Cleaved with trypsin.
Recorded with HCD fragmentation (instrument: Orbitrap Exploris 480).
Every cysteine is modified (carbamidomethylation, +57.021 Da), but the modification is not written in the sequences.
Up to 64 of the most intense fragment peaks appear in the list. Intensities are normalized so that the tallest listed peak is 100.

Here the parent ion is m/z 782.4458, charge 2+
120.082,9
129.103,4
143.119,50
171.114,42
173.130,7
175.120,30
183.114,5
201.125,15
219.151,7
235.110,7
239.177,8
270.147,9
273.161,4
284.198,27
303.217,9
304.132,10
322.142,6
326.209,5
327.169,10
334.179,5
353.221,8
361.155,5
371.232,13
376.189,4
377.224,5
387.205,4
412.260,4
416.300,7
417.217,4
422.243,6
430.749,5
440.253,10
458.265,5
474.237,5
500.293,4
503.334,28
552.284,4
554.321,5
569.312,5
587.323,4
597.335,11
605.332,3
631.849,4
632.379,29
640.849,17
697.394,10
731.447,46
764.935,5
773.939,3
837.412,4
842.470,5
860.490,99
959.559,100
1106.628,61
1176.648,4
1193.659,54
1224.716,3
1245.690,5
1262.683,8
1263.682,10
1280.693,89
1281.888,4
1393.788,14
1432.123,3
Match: GLLSSFVEVESIKR (good, 90%)
Modifications: none
Theoretical neutral mass: 1562.8668 Da
Precursor error: +6.5 ppm
Matched intensity: 87%
Cleavages seen: 12 of 13
Precursor neutral mass: 1562.877 Da
Cleavage: one end was not made by the enzyme
Order not shown by the fragments: G1-L2
Identified fragments: 120.082 (imm F); 143.119 (a2); 171.114 (b2); 173.130 (internal LS-CO); 175.120 (y1); 183.114 (internal LS-H2O); 201.125 (internal LS); 235.110 (internal SF); 284.198 (b3); 303.217 (y2); 304.132 (internal SSF-H2O); 322.142 (internal SSF); 334.179 (internal SFV); 353.221 (b4-H2O); 371.232 (b4); 376.189 (internal FVE); 416.300 (y3); 430.749 (y7++); 440.253 (b5-H2O); 458.265 (b5); 503.334 (y4); 587.323 (b6-H2O); 597.335 (y10++); 605.332 (b6); 631.849 (y11-H2O++); 632.379 (y5); 640.849 (y11++); 697.394 (y12++); 731.447 (y6); 773.939 (parent-NH3++); 860.490 (y7); 959.559 (y8); 1106.628 (y9); 1193.659 (y10); 1262.683 (y11-H2O); 1263.682 (y11-H2O isotope); 1280.693 (y11); 1393.788 (y12)